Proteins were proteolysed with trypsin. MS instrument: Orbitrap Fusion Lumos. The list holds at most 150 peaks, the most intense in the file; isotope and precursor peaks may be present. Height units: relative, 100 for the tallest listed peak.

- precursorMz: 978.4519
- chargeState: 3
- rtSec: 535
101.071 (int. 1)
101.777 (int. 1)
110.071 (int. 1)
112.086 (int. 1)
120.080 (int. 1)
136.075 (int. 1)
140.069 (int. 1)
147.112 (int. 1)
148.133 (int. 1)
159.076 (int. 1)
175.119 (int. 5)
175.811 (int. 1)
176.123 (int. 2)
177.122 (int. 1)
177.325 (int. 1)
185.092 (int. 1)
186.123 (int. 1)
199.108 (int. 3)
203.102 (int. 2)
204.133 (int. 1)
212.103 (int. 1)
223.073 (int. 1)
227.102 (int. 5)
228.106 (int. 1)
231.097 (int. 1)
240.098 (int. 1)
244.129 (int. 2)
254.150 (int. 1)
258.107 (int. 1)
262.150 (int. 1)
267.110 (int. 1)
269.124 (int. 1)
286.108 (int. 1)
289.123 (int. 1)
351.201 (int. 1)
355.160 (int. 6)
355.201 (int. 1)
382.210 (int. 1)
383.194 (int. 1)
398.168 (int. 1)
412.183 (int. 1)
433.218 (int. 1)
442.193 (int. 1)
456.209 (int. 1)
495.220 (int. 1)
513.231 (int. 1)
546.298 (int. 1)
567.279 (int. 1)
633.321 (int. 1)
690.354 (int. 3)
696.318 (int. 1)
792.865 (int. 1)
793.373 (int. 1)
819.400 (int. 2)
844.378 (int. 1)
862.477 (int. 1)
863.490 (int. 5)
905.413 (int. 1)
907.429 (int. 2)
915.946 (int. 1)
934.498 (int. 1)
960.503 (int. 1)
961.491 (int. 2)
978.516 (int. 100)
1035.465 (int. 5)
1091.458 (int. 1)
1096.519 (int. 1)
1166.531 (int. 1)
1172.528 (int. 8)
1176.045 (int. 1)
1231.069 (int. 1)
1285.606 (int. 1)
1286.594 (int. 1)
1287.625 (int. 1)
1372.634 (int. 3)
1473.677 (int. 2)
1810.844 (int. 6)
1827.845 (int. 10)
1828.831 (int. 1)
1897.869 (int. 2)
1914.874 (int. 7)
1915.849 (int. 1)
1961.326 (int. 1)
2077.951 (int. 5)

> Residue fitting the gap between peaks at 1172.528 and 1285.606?
The peaks are 113.078 apart, matching leucine or isoleucine (L/I) with residue mass 113.084.

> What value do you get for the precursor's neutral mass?
The expression (m/z − 1.00728) × 3 evaluates to 2932.334 Da.

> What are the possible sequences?
TEPEQGTLYSPEQTSLHESEGSLGNSR, 99%

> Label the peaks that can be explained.
  101.071 Q immonium
  110.071 H immonium
  112.086 R-NH3 immonium
  136.075 Y immonium
  159.076 internal GT
  175.119 y1
  185.092 internal SP
  199.108 internal EP-CO
  203.102 a2
  227.102 internal EP
  228.106 internal EP iso1
  231.097 b2
  240.098 internal EQ-H2O
  258.107 internal EQ
  262.150 y2
  267.110 internal HE
  355.160 internal PEQ
  412.183 internal PEQG
  433.218 y4
  442.193 internal SPEQ
  456.209 internal PEQT
  513.231 internal PEQGT
  546.298 y5
  633.321 y6
  690.354 y7
  792.865 y15-NH3 2+
  793.373 y15-NH3 2+ iso1
  819.400 y8
  905.413 y17-H2O 2+
  1035.465 y10
  1166.531 y22-NH3 2+
  1172.528 y11
  1285.606 y12
  1372.634 y13
  1473.677 y14
  1810.844 y17-NH3
  1827.845 y17
  1897.869 y18-NH3
  1914.874 y18
  2077.951 y19